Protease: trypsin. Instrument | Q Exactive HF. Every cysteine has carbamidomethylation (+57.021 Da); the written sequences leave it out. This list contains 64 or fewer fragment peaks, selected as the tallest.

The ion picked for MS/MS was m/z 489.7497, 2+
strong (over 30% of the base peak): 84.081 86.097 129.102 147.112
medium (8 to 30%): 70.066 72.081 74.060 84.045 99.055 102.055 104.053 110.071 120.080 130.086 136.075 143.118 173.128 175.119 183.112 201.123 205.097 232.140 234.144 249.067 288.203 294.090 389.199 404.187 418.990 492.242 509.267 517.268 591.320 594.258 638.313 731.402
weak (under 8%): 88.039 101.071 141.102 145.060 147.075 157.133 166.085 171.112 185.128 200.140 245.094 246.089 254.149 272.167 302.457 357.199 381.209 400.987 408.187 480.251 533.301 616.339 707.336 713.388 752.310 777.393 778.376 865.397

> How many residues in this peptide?
Residue count: 9.

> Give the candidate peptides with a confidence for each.
- ISAIADCTK [secure]

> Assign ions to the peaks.
| m/z | ion |
|---|---|
| 147.112 | y1 |
| 408.187 | y3 |
| 594.258 | y5 |
| 707.336 | y6 |
| 778.376 | y7 |
| 865.397 | y8 |
| 201.123 | b2 |
| 129.102 | y1-18 |
| 130.086 | y1-17 |
| 183.112 | b2-18 |
| 254.149 | b3-18 |
| 173.128 | a2 |
| 74.060 | imm T |
| 84.081 | imm K-17 |
| 86.097 | imm L/I |
| 88.039 | imm D |

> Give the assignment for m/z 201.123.
m/z 201.123 is due to b2, that is, the first 2 residues (IS), charge 1+.

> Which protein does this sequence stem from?
Tetratricopeptide repeat protein 1 (A0A7M7QUZ1), residues 158 to 166.

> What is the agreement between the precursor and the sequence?
The error is -0.3 ppm relative to the theoretical m/z of 489.7499.